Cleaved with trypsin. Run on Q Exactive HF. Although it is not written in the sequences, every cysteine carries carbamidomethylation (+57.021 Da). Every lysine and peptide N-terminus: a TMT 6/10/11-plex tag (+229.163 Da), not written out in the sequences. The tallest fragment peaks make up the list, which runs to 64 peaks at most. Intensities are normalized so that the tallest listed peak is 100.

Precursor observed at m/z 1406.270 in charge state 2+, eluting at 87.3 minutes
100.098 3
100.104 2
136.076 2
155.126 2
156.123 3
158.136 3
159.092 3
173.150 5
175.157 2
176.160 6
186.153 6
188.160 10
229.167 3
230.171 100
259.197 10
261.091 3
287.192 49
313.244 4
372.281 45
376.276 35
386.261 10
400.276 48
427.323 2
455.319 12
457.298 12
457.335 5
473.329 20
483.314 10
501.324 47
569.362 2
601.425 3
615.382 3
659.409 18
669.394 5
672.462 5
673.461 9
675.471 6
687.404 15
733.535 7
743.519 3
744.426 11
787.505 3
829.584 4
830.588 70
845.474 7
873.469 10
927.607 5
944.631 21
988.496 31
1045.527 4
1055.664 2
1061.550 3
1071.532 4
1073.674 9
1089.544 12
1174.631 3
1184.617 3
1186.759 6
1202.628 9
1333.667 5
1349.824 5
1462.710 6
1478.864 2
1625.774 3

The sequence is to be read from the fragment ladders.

In neutral form, the 2+ precursor at m/z 1406.270 has a mass of 2810.525 Da.

Beginning at water plus a proton (19.018), read the y ions from the C-terminus:
y1 376.276: +357.258 = K(+229.16)
y2 733.535: +357.259 = K(+229.16)
y3 830.588: +97.053 = P
y4 944.631: +114.043 = N
y5 1073.674: +129.043 = E
y6 1186.759: +113.085 = L/I
y7 1349.824: +163.065 = Y
y8 1478.864: +129.040 = E
Taking the last y ion from MH+ leaves 1332.67 = an unread stretch

Stepping through the b ions from the N-terminus, beginning from a proton (1.007):
b1 287.192: +286.185 = G with the terminal +229.16
b2 400.276: +113.084 = L/I
b3 501.324: +101.048 = T
b4 687.404: +186.080 = W
b5 744.426: +57.022 = G
b6 873.469: +129.043 = E
b7 988.496: +115.027 = D
b8 1089.544: +101.048 = T
b9 1202.628: +113.084 = L/I
b10 1333.667: +131.039 = M
b11 1462.710: +129.043 = E
b12 1625.774: +163.064 = Y

Matched to GITWGEDTLMEYLENPKK, 2810.513 Da calc. These steps cannot tell L from I.

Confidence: 99%
Explained peaks: 376.276 [y_1 +K]; 733.535 [y_2 +K]; 830.588 [y_3 +P]; 944.631 [y_4 +N]; 1073.674 [y_5 +E]; 1186.759 [y_6 +L]; 1349.824 [y_7 +Y]; 1478.864 [y_8 +E]; 287.192 [b_1 +G]; 400.276 [b_2 +I]; 501.324 [b_3 +T]; 687.404 [b_4 +W]; 744.426 [b_5 +G]; 873.469 [b_6 +E]; 988.496 [b_7 +D]; 1089.544 [b_8 +T]; 1202.628 [b_9 +L]; 1333.667 [b_10 +M]; 1462.710 [b_11 +E]; 1625.774 [b_12 +Y]; 927.607 [y_4-NH3]; 1055.664 [y_5-H2O]; 483.314 [b_3-H2O]; 669.394 [b_4-H2O]; 1071.532 [b_8-H2O]; 1184.617 [b_9-H2O]; 259.197 [a_1]; 372.281 [a_2]; 473.329 [a_3]; 659.409 [a_4]; 845.474 [a_6]; 1061.550 [a_8]; 1174.631 [a_9]; 261.091 [int. ME]; 427.323 [int. PK-CO]; 455.319 [int. PK]; 569.362 [int. NPK]; 136.076 [immonium Y]; 159.092 [immonium W]; 230.171 [intact tag]